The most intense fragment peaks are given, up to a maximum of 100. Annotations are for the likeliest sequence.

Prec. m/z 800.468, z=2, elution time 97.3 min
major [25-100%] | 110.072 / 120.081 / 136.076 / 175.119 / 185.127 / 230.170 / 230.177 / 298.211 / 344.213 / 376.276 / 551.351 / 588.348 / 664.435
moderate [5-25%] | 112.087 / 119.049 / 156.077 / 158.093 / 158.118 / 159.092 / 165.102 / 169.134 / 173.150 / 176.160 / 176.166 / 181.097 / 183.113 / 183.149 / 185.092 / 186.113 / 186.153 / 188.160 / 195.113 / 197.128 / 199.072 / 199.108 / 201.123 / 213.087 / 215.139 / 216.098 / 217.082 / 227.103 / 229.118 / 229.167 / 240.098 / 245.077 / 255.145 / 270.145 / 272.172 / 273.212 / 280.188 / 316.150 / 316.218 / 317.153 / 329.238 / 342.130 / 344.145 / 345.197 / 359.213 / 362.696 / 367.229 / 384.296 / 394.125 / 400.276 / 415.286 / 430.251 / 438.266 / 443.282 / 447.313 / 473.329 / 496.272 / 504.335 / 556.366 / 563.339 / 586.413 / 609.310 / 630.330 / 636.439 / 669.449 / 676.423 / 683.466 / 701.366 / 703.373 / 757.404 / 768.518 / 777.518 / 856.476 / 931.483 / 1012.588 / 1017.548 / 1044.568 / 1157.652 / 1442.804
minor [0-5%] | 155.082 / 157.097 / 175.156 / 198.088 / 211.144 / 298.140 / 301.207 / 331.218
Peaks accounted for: 175.119 y1; 588.348 y6; 703.373 y7; 931.483 y9; 1044.568 y10; 1157.652 y11; 344.213 b1; 443.282 b2; 556.366 b3; 669.449 b4; 768.518 b5; 1012.588 b7; 158.093 y1-NH3; 316.218 a1; 415.286 a2; 112.087 imm(R-NH3); 230.170 cleaved tag
Peptide matches:
1. (+229.16)-NVLIVEDVVGTGR | 0.99
Molecular formula: C67[13C]4H123N18[15N]O22
Bonds covered: 8 of 12
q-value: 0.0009
From protein: Phosphoribosyltransferase domain-containing protein 1 (PRTFDC1, Q9NRG1)
Protein positions: 136-148
Organism: Homo sapiens

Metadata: The sample was taken from Homo sapiens. The sample: run type: fraction series; material: cells; fraction: 3. Digested with trypsin. Fragmentation was carried out by HCD, with Q Exactive HF as the instrument.